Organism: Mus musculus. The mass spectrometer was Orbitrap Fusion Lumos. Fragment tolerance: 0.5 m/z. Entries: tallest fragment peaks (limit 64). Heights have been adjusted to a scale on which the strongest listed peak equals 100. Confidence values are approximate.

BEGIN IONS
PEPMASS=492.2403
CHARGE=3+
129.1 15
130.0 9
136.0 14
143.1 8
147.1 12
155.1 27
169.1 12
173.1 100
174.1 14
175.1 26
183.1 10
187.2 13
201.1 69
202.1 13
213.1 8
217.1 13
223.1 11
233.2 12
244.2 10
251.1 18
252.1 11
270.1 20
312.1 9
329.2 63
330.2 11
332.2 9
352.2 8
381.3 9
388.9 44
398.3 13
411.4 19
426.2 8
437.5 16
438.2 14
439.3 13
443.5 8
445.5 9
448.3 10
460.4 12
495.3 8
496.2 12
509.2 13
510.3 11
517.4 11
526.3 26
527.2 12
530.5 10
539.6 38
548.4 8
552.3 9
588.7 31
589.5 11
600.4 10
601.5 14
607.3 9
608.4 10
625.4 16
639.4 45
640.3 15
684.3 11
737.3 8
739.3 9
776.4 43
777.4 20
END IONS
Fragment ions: 173.1 [a2] | 175.1 [y1] | 183.1 [b2-H2O] | 201.1 [b2] | 329.2 [y3] | 388.9 [y7-H3PO4++] | 398.3 [y4-H3PO4] | 426.2 [b8++] | 496.2 [y4] | 526.3 [y5-H3PO4] | 527.2 [y5-H3PO4 isotope] | 539.6 [y10-H3PO4++] | 588.7 [y10++] | 601.5 [b6] | 737.3 [y6]
Match: AEVSTIHLQS(ph)PGR
ID confidence: 99%
Runners-up: none close
Intensity explained: 42%; Protein's organism: Mus musculus; Precursor neutral mass: 1473.699 Da